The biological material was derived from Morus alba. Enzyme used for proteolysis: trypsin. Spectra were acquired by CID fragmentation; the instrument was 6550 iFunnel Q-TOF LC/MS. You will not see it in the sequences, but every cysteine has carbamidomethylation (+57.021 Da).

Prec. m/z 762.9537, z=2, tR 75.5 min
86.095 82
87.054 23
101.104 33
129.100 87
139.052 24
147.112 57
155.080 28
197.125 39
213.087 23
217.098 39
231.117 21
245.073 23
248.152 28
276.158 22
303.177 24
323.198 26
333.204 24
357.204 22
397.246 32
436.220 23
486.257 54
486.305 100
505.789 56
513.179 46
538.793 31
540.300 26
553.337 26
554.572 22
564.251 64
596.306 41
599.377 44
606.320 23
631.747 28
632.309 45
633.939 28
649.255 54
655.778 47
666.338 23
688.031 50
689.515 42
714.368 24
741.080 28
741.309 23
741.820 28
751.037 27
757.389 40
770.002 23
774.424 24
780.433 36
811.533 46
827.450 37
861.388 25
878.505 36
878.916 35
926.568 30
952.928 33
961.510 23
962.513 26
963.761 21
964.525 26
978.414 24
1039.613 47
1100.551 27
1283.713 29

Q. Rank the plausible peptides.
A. LKDELDIVIPTIR, 0.99

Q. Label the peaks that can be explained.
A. 86.095 L/I immonium, 486.257 b4, 486.305 y4, 599.377 y5, 714.368 b6, 811.533 y7, 827.450 b7, 926.568 y8, 1039.613 b9, 1283.713 y11